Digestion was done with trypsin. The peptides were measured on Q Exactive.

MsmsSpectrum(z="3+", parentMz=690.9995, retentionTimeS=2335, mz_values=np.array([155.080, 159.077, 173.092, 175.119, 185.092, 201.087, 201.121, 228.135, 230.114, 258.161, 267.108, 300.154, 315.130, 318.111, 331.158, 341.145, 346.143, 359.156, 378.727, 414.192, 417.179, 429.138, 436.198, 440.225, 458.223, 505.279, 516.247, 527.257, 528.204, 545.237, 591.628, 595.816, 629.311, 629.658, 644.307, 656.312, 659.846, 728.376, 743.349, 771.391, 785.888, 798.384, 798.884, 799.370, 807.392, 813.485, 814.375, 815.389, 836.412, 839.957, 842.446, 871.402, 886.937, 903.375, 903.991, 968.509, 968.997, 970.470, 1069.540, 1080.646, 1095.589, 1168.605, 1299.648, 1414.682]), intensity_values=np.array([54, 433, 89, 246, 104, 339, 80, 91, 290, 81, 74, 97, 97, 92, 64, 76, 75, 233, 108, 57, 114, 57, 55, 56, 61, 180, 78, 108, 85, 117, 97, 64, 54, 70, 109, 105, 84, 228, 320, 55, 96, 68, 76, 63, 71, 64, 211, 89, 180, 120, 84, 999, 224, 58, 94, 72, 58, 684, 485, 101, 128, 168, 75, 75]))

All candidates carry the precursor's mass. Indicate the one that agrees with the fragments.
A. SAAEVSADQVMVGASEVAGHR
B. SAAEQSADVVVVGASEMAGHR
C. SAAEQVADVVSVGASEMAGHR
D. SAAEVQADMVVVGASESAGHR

Final answer: D, SAAEVQADMVVVGASESAGHR. In terms of matched b and y ions, the counts are 6 for A, 4 for B, 9 for C and 15 for D.

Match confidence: confident
Peak annotations: b2 159.077; internal AE-CO 173.092; y1 175.119; internal AE 201.087; internal VQ 228.135; b3 230.114; internal AEV 300.154; internal QAD 315.130; internal ADM 318.111; b4-H2O 341.145; internal DMV 346.143; b4 359.156; internal ADMV 417.179; b5 458.223; y6 656.312; y7 743.349; y16-H2O++ 798.384; y16-H2O++ 13C 798.884; y16++ 807.392; y8 814.375; y9 871.402; y10 970.470; y11 1069.540; y12 1168.605; y13 1299.648; y14 1414.682